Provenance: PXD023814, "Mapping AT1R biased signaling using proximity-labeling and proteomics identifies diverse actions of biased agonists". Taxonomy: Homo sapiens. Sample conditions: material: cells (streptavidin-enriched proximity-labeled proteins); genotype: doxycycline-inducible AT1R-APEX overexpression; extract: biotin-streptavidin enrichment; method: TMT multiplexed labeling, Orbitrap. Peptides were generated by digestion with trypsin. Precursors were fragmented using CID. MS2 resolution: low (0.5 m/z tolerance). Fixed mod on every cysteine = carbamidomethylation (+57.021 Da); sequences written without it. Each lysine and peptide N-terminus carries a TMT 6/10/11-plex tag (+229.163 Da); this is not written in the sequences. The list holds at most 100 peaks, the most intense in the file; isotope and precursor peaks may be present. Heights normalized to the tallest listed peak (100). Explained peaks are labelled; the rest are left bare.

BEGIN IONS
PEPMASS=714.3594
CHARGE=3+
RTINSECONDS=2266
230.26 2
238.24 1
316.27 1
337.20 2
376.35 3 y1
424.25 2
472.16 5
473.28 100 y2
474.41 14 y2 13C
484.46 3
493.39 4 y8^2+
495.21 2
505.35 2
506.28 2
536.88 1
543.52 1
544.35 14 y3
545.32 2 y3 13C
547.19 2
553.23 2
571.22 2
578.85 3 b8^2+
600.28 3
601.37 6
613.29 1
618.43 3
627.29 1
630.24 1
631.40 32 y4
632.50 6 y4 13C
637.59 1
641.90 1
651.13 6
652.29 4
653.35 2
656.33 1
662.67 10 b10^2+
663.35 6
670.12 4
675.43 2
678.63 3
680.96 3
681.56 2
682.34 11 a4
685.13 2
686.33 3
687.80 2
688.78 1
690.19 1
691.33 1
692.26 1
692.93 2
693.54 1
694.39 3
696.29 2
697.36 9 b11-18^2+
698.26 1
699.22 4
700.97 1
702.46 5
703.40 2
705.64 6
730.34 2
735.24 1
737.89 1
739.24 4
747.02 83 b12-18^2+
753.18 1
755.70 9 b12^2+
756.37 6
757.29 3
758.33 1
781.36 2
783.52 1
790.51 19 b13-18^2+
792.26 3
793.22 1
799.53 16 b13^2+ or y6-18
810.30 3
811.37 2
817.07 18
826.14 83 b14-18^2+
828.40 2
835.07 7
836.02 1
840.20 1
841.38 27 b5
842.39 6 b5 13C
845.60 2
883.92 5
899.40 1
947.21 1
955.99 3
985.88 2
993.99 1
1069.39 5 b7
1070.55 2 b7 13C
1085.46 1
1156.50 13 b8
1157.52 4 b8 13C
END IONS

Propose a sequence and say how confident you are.
1. SDDYMPMSPASVSAPK (99%)

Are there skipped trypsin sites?
Zero missed sites.

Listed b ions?
b5, b7, b8, b10 and b12.

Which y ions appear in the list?
y1, y2, y3, y4 and y8.